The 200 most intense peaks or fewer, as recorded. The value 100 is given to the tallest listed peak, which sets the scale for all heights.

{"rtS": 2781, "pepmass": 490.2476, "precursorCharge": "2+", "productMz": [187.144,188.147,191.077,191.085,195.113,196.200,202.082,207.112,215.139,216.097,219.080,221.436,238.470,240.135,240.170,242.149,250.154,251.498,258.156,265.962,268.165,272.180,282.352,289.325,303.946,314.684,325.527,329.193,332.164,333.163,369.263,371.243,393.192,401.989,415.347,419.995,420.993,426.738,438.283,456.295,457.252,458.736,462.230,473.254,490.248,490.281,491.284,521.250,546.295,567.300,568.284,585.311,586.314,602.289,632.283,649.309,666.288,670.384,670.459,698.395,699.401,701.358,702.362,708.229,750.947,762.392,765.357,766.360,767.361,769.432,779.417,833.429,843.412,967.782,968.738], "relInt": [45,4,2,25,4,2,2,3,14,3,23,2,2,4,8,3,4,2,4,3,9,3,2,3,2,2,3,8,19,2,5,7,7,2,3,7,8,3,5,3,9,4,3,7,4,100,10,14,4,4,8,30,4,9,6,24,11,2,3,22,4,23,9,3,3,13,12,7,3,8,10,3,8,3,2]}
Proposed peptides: {"TIVGM[Oxidation]TADR": "90%"}
Elemental formula: C39H70N12O15S | Precursor error: +0.2 ppm | Bonds covered: 3 of 8 | Source protein: Transporter, putative (CT0934, Q8KDW0) | Precursor neutral mass: 978.481 Da
Peak identities: 462.230 -> y4, 666.288 -> y6, 765.357 -> y7, 215.139 -> b2, 602.289 -> y6-CH4SO, 701.358 -> y7-CH4SO, 187.144 -> a2, 490.248 -> parent++, 188.147 -> a2 iso1, 702.362 -> y7-CH4SO iso1, 766.360 -> y7 iso1, 767.361 -> y7 iso2
Likely also present: M[Oxidation]AIQQAM[Oxidation]R, 2+, precursor 490.74. Ions: 219.080 -> b2, 332.164 -> b3, 393.192 -> y3, 521.250 -> y4, 649.309 -> y5, 762.392 -> y6, 833.429 -> y7

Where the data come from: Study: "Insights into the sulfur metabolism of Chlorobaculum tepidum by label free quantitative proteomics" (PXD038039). The material is from Chlorobaculum tepidum TLS. Enzyme: trypsin. Fragmentation = HCD.